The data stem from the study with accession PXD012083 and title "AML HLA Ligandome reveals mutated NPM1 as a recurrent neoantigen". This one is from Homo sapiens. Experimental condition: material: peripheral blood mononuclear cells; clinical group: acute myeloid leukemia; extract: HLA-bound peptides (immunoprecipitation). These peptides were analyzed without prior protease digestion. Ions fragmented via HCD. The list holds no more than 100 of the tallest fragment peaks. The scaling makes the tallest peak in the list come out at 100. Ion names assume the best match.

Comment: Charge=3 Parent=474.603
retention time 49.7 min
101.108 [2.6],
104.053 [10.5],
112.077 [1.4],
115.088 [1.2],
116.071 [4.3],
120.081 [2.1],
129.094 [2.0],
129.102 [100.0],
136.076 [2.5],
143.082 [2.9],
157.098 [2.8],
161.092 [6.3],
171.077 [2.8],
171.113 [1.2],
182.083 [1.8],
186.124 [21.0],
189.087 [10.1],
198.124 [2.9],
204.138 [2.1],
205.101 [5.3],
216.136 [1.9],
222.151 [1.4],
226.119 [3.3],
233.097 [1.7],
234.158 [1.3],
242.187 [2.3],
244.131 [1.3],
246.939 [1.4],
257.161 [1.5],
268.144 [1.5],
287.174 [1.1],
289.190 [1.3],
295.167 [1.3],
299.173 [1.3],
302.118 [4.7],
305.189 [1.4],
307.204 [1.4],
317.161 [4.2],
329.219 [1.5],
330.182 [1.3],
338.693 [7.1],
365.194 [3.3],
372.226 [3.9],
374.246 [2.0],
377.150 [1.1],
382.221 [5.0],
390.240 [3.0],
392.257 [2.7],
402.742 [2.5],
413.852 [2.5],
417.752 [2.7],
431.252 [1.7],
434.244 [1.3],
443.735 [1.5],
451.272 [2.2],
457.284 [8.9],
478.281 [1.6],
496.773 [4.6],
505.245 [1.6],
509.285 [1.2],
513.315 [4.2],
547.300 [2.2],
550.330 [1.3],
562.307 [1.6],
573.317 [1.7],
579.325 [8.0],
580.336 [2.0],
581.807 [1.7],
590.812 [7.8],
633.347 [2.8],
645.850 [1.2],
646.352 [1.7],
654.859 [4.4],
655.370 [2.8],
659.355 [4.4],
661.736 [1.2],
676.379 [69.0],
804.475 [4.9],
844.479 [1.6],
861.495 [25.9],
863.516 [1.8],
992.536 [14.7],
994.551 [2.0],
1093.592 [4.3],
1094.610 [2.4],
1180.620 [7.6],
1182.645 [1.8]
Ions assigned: 101.11 imm. K | 104.05 imm. M | 136.08 imm. Y | 161.09 ST-CO internal | 171.08 ST-H2O internal | 182.08 y1 | 186.12 GK internal | 189.09 ST internal | 198.12 PQ-CO internal | 205.10 TM-CO internal | 216.14 KS internal | 226.12 PQ internal | 233.10 TM internal | 242.19 b2 | 295.17 y2 | 329.22 b3 | 330.18 y5-NH3++ | 338.69 y5++ | 377.15 STMG internal | 382.22 PQR internal | 402.74 y6++ | 431.25 y7++ | 434.24 y3-NH3 | 451.27 y3 | 496.77 y8++ | 547.30 y9++ | 562.31 y4-NH3 | 579.33 y4 | 581.81 y10-H2O++ | 590.81 y10++ | 645.85 y11-H2O++ | 646.35 y11-NH3++ | 654.86 y11++ | 659.36 y5-NH3 | 676.38 y5 | 804.48 y6 | 844.48 y7-NH3 | 861.50 y7 | 992.54 y8 | 1093.59 y9 | 1180.62 y10
Best candidate: IKSTMGKPQRLY (0.99)
Modifications: none; Molecular formula: C63H108N18O17S; Monoisotopic mass: 1420.7861 Da; Share of listed intensity explained: 57%; Cleavages seen: 11 of 11; Protein: Large ribosomal subunit protein uL1 (RPL10A, P62906); Organism: Homo sapiens; Order not fixed by the main ion series: none